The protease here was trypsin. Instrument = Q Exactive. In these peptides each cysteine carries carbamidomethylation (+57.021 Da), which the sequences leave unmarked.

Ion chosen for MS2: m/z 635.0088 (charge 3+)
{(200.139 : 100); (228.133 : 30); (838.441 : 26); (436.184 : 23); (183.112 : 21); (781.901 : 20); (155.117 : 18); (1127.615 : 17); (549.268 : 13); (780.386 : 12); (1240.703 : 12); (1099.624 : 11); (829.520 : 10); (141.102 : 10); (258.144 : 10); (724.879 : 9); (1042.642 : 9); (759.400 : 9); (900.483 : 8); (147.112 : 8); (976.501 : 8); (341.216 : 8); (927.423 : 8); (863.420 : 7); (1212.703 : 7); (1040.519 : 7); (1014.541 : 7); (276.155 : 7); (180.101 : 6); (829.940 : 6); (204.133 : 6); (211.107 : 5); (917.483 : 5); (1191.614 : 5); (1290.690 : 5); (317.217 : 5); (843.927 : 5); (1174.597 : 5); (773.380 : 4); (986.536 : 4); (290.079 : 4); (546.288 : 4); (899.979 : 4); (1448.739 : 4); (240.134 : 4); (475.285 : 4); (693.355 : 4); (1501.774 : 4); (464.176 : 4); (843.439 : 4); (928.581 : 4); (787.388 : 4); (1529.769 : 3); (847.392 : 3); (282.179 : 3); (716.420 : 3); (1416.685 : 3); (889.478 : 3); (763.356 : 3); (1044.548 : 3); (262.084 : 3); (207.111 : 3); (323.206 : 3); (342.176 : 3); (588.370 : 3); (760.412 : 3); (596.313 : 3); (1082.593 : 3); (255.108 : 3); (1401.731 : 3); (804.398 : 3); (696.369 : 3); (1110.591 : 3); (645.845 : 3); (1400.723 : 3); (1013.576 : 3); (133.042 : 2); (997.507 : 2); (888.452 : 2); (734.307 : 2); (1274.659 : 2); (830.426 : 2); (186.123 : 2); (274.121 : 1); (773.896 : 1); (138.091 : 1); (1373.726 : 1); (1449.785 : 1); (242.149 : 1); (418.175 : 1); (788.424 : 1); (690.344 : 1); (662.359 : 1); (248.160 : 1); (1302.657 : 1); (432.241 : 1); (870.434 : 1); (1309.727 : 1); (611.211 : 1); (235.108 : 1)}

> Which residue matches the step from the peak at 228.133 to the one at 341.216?
The separation is 113.083, consistent with leucine or isoleucine (L/I) at residue mass 113.084.

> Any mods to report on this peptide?
No, nothing to report.

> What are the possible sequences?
{"NILNGTVFREPILCEK": "99%"}

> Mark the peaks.
133.04 immonium C(cam), 147.11 y(1), 200.14 a(2), 211.11 b(2)-NH3, 228.13 b(2), 258.14 y(2)-H2O, 262.08 CE-CO internal, 274.12 LC internal, 276.16 y(2), 290.08 CE internal, 323.21 b(3)-H2O, 341.22 b(3), 418.18 y(3)-H2O, 436.18 y(3), 549.27 y(4), 596.31 y(9)++, 645.85 y(10)++, 696.37 y(11)++, 724.88 y(12)++, 759.40 y(6), 773.38 y(13)-NH3++, 781.90 y(13)++, 838.44 y(14)++, 870.43 y(7)-H2O, 888.45 y(7), 1044.55 y(8), 1174.60 y(9)-NH3, 1191.61 y(9), 1290.69 y(10), 1373.73 y(11)-H2O, 1448.74 y(12)

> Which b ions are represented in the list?
b2 and b3.

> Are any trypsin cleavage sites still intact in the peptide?
Count: 1. Location: after R9.